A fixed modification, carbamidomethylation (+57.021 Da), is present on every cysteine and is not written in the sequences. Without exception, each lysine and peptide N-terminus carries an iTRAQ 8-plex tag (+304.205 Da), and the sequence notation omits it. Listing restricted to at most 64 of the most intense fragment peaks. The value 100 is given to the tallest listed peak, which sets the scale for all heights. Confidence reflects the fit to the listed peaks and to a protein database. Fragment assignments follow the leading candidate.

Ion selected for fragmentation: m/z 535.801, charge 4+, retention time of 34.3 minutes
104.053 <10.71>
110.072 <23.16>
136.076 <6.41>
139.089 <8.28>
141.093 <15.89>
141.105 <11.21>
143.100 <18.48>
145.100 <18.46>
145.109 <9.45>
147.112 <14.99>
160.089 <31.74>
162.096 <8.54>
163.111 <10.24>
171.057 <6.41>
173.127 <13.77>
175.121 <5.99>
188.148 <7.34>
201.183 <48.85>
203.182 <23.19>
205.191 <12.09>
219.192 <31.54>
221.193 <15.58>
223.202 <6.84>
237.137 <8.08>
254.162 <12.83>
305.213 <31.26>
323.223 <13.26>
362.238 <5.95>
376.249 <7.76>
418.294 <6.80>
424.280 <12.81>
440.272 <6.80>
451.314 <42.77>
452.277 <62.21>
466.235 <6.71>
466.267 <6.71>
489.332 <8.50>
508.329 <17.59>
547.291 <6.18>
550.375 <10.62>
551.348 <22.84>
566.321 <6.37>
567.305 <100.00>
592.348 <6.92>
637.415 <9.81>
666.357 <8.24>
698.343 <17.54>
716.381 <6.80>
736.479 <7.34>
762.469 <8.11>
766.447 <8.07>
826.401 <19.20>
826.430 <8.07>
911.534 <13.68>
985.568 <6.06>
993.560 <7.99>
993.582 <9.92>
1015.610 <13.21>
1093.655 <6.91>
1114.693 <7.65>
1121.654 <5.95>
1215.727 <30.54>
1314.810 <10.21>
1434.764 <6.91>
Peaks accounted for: 451.31 is y1 +K, 762.47 is y4 +PDV, 1015.61 is y6 +PR, 1114.69 is y7 +V, 1215.73 is y8 +T, 1314.81 is y9 +V, 452.28 is b1 +F, 567.31 is b2 +D, 698.34 is b3 +M, 826.40 is b4 +Q, 424.28 is a1, 466.24 is internal PRPD, 104.05 is imm. M, 305.21 is cleaved tag
Proposed sequence: FDMQVTVPRPDVK - 99%
Modified residues: only the fixed ones; Backbone bonds with an ion: 9 of 12

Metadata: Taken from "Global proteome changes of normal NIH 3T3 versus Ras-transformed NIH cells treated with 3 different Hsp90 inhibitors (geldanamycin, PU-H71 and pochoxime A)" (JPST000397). The sample was prepared from Mus musculus. Conditions of this sample: material: cultured fibroblast cells; time: 24 h treatment; medium: DMEM with 10% fetal bovine serum; mixed in run: normal NIH-3T3 and Ras-transformed NIH-3T3 cells treated with vehicle (DMSO), geldanamycin, PU-H71 or pochoxime A. The protease used was trypsin. The data come from TripleTOF 5600.